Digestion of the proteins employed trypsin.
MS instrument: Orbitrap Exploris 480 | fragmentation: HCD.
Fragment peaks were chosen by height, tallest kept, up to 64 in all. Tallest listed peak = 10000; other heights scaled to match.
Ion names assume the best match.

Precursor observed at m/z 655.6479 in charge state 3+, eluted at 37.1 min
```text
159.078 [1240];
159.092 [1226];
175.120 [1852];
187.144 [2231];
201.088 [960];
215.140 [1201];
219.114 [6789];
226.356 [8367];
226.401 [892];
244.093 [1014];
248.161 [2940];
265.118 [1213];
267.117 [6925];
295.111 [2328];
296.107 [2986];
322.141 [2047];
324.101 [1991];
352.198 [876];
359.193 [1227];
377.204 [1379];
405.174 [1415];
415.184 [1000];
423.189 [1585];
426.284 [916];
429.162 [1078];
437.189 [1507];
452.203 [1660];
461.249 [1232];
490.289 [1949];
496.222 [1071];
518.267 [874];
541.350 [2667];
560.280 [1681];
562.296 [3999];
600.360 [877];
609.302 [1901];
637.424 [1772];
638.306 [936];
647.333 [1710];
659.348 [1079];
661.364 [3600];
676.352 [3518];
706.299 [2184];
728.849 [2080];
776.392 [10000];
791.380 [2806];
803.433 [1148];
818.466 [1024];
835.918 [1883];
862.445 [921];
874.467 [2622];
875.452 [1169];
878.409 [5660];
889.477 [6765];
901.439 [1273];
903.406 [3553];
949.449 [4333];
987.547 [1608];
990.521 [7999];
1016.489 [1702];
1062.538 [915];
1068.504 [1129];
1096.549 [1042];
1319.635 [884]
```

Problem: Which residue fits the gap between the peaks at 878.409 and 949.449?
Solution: Between the peaks lies a gap of 71.040, matching alanine (A), for which the residue mass is 71.037.

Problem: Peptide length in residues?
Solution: A total of 17 residues.

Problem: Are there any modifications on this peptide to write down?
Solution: Negative.

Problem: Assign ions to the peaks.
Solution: y(2) +TK = 248.16; y(3) +E = 377.20; y(4) +I = 490.29; y(6) +GE = 676.35; y(7) +D = 791.38; y(8) +S = 878.41; y(9) +A = 949.45; y(10) +L = 1062.54; y(12) +QE = 1319.64; y(13)++ +H = 728.85; y(15)++ +LT = 835.92; y(16)++ +M = 901.44; b(2) +YM = 295.11; b(7) = 903.41; b(7)++ = 452.20; b(8) +L = 1016.49; y(3)-H2O = 359.19; a(2) = 267.12; int. LTH = 352.20; int. DGEI = 415.18

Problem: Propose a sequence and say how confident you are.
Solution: YMLTHQELASDGEIETK
Probability: 99%

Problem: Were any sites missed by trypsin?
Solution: No.

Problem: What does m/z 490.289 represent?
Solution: The signal at m/z 490.289 corresponds to y(4), namely the last 4 residues (IETK), charge 1+.

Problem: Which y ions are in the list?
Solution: y2, y3, y4, y6, y7, y8, y9, y10, y12, y13, y15 and y16.

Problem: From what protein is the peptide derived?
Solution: Kinesin-like protein KIF23 (KIF23, Q02241), residues 858 to 874.